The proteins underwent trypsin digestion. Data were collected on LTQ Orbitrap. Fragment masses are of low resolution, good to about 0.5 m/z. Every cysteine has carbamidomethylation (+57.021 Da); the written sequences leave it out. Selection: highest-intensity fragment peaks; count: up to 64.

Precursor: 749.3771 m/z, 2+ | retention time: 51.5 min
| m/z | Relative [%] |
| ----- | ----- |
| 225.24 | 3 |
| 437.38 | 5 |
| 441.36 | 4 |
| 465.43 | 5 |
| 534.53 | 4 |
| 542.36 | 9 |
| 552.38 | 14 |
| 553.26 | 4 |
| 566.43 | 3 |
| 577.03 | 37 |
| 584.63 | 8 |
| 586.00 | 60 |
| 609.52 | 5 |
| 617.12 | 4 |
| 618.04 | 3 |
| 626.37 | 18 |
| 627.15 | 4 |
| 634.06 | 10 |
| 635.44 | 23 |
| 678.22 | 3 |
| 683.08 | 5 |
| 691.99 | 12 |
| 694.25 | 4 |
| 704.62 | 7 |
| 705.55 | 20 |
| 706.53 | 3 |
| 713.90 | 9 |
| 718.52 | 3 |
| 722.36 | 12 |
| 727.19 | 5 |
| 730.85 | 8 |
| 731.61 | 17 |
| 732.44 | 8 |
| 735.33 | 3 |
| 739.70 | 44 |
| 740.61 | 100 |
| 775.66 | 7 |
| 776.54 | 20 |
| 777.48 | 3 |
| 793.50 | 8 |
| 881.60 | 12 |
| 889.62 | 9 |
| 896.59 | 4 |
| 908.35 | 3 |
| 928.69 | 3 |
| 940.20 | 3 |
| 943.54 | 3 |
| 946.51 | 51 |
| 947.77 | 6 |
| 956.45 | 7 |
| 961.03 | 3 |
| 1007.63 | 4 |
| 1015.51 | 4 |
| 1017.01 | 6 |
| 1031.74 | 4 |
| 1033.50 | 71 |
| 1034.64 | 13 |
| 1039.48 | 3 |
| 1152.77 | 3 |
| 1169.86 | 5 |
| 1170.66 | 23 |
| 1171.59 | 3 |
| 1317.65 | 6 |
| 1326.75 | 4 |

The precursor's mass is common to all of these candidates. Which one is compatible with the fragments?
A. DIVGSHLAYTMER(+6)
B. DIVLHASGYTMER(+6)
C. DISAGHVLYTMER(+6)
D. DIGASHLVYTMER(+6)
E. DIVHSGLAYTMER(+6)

DIVHSGLAYTMER(+6), candidate E. Compare the matched b and y ions: 14 for A, 10 for B, 8 for C, 9 for D and 18 for E.

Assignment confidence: 99%
Fragment assignments: a4 at 437.38, y3 at 441.36, b4 at 465.43, b5-H2O at 534.53, y4 at 542.36, b5 at 552.38, b5 iso1 at 553.26, y10-H2O(2+) at 577.03, y10(2+) at 586.00, b6 at 609.52, y11-H2O(2+) at 626.37, y11(2+) at 635.44, y12(2+) at 691.99, y5 at 705.55, y5 iso1 at 706.53, b7 at 722.36, precursor-H2O(2+) at 740.61, y6 at 776.54, y6 iso1 at 777.48, b8 at 793.50, y7 at 889.62, y8 at 946.51, b9 at 956.45, y9-H2O at 1015.51, y9 at 1033.50, y9 iso1 at 1034.64, b10-H2O at 1039.48, y10-H2O at 1152.77, y10 at 1170.66, y10 iso1 at 1171.59, b12 at 1317.65